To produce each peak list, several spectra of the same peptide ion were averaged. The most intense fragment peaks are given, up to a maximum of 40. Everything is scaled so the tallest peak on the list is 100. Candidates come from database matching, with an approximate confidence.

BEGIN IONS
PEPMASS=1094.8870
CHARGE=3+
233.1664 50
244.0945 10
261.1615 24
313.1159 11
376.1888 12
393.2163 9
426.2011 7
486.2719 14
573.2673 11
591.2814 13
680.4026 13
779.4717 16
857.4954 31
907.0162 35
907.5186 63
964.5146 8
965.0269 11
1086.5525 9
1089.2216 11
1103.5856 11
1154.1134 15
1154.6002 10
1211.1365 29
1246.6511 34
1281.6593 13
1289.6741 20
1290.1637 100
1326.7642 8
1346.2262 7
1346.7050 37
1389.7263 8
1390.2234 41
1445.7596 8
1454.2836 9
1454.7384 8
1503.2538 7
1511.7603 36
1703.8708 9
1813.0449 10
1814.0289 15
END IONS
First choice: FIDQSISANTN(deam)YDPSRFPSGKVPMQQLLK
Match probability: 0.85
Modifications: deamidation on N11; Calculated mass: 3281.6391 Da; Cleavages seen: 12 of 28; Protein match: Ribonucleoside-diphosphate reductase 1 subunit alpha (nrdA, P00452); Residues: 688-716
Identified fragments: 1290.1637 -> y23^2, 907.5186 -> y16^2 isotope, 233.1664 -> a2, 1390.2234 -> y25^2, 1346.7050 -> y24^2, 1511.7603 -> y27^2, 907.0162 -> y16^2, 1246.6511 -> y22^2, 857.4954 -> y7, 1211.1365 -> y21^2, 261.1615 -> b2, 1154.1134 -> y20^2, 1814.0289 -> y16 isotope, 1281.6593 -> y23-NH3^2, 591.2814 -> b5, 376.1888 -> b3, 1103.5856 -> y19^2, 965.0269 -> y17^2 isotope, 1089.2216 -> parent-NH3^3, 573.2673 -> b5-H2O, 1154.6002 -> y20^2 isotope, 1813.0449 -> y16, 244.0945 -> int(DQ), 1454.2836 -> y26^2, 964.5146 -> y17^2, 1445.7596 -> y26-NH3^2, 1503.2538 -> b27-H2O^2

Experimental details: Species sampled: Escherichia coli. Fragmented using HCD.